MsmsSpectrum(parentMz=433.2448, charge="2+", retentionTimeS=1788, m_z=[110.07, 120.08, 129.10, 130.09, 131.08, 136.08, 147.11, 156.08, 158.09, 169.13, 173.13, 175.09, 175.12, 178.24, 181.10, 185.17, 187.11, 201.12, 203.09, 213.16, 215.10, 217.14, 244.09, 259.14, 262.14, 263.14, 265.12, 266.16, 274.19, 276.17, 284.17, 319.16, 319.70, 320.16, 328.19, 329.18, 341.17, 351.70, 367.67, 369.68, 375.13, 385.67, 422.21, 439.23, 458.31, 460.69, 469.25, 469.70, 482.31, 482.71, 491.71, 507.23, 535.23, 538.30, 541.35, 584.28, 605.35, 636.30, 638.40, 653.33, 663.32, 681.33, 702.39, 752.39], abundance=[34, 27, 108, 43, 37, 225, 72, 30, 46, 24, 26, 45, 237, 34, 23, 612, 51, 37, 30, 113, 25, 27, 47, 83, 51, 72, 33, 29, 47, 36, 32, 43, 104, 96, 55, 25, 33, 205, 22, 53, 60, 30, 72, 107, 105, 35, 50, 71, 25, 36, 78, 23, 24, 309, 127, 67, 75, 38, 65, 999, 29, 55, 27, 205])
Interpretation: LVDVYTR
P(correct): 0.99
Modifications: none
Calculated mass: 864.4705 Da
Precursor error: +5.2 ppm
Matched intensity: 57%
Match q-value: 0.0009
Precursor neutral mass: 864.475 Da
Order not fixed by the main ion series: none
Marked peaks: 136.08 = imm(Y), 158.09 = y1-NH3, 175.12 = y1, 185.17 = a2, 187.11 = int VD-CO, 213.16 = b2, 215.10 = int VD, 259.14 = y2-NH3, 265.12 = int YT, 276.17 = y2, 328.19 = b3, 422.21 = y3-NH3, 439.23 = y3, 538.30 = y4, 636.30 = y5-NH3, 653.33 = y5, 752.39 = y6

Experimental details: The analysed material came from Moorella thermoacetica ATCC 39073. Sample conditions: strain: ATCC 39073. The protein sample was treated with trypsin for digestion. Fragmentation: HCD; instrument: Orbitrap Fusion Lumos.